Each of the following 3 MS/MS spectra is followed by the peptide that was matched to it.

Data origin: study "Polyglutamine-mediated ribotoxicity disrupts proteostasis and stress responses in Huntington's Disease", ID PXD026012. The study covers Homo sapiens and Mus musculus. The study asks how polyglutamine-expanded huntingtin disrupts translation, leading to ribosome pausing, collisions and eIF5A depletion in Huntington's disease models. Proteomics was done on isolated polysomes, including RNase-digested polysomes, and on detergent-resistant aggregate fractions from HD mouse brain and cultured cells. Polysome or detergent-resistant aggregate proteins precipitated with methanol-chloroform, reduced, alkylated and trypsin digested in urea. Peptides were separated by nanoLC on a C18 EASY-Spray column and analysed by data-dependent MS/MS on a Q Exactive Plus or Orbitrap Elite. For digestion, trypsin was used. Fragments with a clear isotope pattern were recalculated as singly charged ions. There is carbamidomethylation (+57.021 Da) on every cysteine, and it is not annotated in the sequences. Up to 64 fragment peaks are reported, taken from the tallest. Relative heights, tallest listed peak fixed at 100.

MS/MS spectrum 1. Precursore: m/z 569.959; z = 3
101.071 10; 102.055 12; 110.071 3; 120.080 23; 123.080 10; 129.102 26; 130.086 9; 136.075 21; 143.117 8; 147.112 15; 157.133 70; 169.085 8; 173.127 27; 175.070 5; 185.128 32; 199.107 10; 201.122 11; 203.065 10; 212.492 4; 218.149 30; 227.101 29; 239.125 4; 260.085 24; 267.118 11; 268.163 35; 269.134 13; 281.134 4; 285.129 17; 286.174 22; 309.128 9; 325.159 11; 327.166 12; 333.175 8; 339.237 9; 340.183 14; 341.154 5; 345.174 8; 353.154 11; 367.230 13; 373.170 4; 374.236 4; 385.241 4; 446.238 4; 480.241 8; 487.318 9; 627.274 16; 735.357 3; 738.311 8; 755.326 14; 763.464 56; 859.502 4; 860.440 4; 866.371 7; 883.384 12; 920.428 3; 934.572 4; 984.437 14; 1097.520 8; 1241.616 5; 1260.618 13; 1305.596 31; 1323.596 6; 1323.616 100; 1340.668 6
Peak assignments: {"imm Q": 101.071, "imm E": 102.055, "imm F": 120.080, "y1-H2O": 129.102, "y1-NH3": 130.086, "y1": 147.112, "a2": 157.133, "b2": 185.128, "PE-CO internal": 199.107, "y2-NH3": 201.122, "y2": 218.149, "PE internal": 227.101, "b3-H2O": 268.163, "b3": 286.174, "y3": 333.175, "PEL internal": 340.183, "b4-H2O": 367.230, "b4": 385.241, "y4": 480.241, "y5": 627.274, "y6-NH3": 738.311, "y6": 755.326, "y7-NH3": 866.371, "y7": 883.384, "y8": 984.437, "y9": 1097.520, "y11-H2O": 1305.596, "y11": 1323.616}
Rank 1: ALTVPELTQQM[Oxidation]FDAK
Probability: 0.99
Other contenders: none found
Theoretical neutral mass: 1706.8549 Da

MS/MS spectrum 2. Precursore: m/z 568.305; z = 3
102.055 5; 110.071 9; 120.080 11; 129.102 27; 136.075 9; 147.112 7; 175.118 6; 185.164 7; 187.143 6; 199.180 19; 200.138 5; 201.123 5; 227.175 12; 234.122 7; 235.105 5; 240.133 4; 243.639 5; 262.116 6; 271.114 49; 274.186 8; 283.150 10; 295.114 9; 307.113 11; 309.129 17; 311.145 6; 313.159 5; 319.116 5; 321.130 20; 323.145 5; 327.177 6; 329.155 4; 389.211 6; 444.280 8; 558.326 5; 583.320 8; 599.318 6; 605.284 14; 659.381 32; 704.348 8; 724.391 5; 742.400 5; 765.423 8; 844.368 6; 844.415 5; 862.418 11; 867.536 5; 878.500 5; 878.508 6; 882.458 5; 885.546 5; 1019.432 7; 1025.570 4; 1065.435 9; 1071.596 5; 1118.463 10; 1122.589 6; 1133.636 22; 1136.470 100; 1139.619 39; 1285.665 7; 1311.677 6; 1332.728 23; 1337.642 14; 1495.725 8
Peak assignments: {"a1": 102.055, "y1": 175.118, "y2": 274.186, "y3": 389.211, "y5": 605.284, "y6": 704.348, "b7-H2O": 724.391, "b7": 742.400, "y8-H2O": 844.415, "y8": 862.418}
Rank 1: ENKTAVVVGTVTDDVR
Probability: 0.90
Other contenders: none found
Theoretical neutral mass: 1701.8897 Da

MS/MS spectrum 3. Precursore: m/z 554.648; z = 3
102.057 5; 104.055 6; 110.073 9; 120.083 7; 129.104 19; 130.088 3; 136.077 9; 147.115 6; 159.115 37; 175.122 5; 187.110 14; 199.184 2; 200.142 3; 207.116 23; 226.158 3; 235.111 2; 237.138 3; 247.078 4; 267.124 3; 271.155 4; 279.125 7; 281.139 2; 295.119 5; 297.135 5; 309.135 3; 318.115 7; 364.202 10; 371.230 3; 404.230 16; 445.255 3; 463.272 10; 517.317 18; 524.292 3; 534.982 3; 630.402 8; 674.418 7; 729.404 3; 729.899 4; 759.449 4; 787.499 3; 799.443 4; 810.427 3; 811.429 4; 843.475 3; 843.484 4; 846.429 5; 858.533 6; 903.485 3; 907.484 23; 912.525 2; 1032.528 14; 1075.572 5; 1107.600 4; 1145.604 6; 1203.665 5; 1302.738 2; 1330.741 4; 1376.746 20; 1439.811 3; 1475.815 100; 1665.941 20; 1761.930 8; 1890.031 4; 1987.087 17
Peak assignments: {"imm F": 120.083, "a2": 159.115, "y1": 175.122, "b2": 187.110, "AK internal": 200.142, "y3": 404.230, "y4": 517.317, "y5": 630.402, "b7-NH3": 729.404, "b8-H2O": 799.443}
Rank 1: SVVAKFNASQLITQR
Probability: 0.90
Other contenders: none found
Theoretical neutral mass: 1660.9261 Da